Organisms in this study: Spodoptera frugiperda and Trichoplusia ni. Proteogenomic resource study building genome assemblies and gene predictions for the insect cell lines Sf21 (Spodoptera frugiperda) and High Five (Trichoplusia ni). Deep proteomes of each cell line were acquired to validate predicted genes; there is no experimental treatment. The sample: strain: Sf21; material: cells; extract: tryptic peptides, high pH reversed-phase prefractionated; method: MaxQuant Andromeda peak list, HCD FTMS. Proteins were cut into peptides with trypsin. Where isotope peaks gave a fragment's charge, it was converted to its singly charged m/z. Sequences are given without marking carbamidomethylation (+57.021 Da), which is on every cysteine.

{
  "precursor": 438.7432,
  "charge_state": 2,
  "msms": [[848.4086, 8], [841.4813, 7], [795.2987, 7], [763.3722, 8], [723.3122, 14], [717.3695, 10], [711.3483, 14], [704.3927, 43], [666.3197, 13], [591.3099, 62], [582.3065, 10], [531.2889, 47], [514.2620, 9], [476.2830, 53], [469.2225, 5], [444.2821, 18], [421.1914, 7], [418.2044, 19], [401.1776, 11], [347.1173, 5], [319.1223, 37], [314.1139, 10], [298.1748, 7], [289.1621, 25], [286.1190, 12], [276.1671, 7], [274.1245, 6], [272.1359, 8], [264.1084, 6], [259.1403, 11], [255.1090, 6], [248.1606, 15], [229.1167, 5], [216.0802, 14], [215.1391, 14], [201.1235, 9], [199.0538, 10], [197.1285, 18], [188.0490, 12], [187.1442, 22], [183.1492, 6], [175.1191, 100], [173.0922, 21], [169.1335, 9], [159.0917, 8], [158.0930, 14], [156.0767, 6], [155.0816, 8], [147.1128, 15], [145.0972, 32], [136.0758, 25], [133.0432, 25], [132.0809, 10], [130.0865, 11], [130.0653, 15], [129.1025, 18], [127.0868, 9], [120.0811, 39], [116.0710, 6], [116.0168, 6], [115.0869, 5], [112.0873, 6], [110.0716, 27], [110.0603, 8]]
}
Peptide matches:
#1 ATLDSLTR 99%
PTMs: none | Formula: C36H65N11O14 | Calculated monoisotopic mass: 875.4712 Da | Precursor mass error: +0.7 ppm | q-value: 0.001 | Observed mass: 875.472 Da
Fragment assignments: 112.0873 immonium R-NH3, 145.0972 a2, 155.0816 b2-H2O, 158.0930 y1-NH3, 173.0922 b2, 175.1191 y1, 259.1403 y2-NH3, 276.1671 y2, 476.2830 y4, 591.3099 y5, 704.3927 y6